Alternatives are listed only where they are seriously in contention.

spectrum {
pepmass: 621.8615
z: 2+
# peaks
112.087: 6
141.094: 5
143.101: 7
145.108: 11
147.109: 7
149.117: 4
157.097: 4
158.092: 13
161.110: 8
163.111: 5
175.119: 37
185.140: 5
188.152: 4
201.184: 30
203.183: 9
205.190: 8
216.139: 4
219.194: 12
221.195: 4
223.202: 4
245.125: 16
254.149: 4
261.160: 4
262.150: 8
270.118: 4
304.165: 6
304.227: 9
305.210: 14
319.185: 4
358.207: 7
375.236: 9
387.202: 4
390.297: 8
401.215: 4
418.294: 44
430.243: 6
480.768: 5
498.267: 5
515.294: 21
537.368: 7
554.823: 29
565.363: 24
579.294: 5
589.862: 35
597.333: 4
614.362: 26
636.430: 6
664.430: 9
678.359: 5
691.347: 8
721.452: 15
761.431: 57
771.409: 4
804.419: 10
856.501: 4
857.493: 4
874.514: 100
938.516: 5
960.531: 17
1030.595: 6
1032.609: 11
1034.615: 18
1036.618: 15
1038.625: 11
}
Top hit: (itraq8)-LFVGM(ox)LSR - 0.99
Mods: an iTRAQ 8-plex tag on the N-terminus and oxidation on M5
Chemical formula: C49[13C]7H95N14[15N]O14S
Source protein: RRM domain-containing protein (PHATRDRAFT_42828, B7FPP7)
Residues: 211-218
Precursor neutral mass: 1241.708 Da
Stretches of unproven order: none
Fragment annotation:
mz,ion
175.12,y1
262.15,y2
375.24,y3
579.29,y5
678.36,y6
418.29,b1
565.36,b2
664.43,b3
721.45,b4
158.09,y1-NH3
245.13,y2-NH3
358.21,y3-NH3
515.29,y5-CH4SO
614.36,y6-CH4SO
761.43,y7-CH4SO
390.30,a1
537.37,a2
636.43,a3
589.86,precursor-CH4SO²⁺
304.17,int. FVG
112.09,R-NH3 immonium
305.21,tag ion

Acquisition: Organism(s): Phaeodactylum tricornutum. Digestion enzyme: trypsin. Data acquired on LTQ Orbitrap Velos.